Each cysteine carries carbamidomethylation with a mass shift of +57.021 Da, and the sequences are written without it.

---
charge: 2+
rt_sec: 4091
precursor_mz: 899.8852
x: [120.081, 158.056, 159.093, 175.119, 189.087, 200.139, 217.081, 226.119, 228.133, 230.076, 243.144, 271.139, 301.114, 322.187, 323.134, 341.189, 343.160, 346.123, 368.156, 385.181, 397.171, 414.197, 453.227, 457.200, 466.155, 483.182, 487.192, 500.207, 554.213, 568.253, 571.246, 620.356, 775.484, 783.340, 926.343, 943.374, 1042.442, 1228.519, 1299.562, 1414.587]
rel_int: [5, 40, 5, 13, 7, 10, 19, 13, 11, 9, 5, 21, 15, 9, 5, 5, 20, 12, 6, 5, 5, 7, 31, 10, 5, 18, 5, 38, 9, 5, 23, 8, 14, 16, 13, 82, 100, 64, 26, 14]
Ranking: {"(+43.01)-NINDAWVCTNDMFR": "85%"}
Molecular formula: C75H111N23O25S2
Mass error: -0.2 ppm
Bond coverage: 12 of 13
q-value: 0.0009
From protein: Nuclear transport factor 2 (NUTF2, P61970)
Position in protein: 107-120
Taxon: Homo sapiens
Measured neutral mass: 1797.756 Da
What each peak is: 1042.442 (y8) | 943.374 (y7) | 1228.519 (y9) | 158.056 (b1) | 500.207 (b4) | 453.227 (y3) | 1299.562 (y10) | 571.246 (b5) | 271.139 (b2) | 343.160 (internal IND) | 483.182 (b4-17) | 783.340 (y6) | 301.114 (internal NDA) | 1414.587 (y11) | 175.119 (y1) | 926.343 (y7-17) | 228.133 (internal IN) | 200.139 (internal IN-28) | 230.076 (internal ND) | 322.187 (y2) | 414.197 (internal INDA) | 368.156 (b3-17) | 568.253 (y4) | 385.181 (b3) | 243.144 (a2) | 159.093 (immonium W) | 120.081 (immonium F) | 487.192 (internal NDAW)

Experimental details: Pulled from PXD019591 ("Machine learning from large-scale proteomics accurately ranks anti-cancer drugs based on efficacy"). The sample was taken from Homo sapiens. Digestion enzyme: trypsin. Run on Q Exactive Plus.